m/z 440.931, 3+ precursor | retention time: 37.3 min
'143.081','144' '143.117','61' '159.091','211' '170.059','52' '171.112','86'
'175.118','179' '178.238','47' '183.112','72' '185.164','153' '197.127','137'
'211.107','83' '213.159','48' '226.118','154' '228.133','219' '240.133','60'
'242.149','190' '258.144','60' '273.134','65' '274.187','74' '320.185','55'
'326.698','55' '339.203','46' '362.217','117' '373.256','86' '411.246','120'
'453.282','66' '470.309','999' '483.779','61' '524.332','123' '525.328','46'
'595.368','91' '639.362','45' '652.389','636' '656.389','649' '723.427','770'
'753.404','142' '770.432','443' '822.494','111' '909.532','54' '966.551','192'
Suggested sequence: AAVLGSVAGALHVR, 0.99
Molecular formula: C58H101N19O16
Calculated monoisotopic mass: 1319.7674 Da
Backbone bonds with an ion: 12 of 13
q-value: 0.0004
Order not fixed by the main ion series: none
Peak identities: 143.081: b2, 143.117: int. AV-CO, 171.112: int. AV, 175.118: y1, 185.164: int. VL-CO, 213.159: int. VL, 228.133: int. VAG, 240.133: int. LGS-H2O, 242.149: b3, 258.144: int. LGS, 274.187: y2, 326.698: y6^2, 362.217: y7^2, 411.246: y3, 483.779: y10^2, 524.332: y4, 595.368: y5, 652.389: y6, 723.427: y7, 822.494: y8, 909.532: y9, 966.551: y10

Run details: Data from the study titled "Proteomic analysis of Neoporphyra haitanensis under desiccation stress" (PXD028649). Derived from Pyropia haitanensis. Experimental condition: material: thalli; treatment: hydrated (control). Proteolysis: trypsin. Fragmentation: HCD; instrument: Orbitrap Fusion Lumos.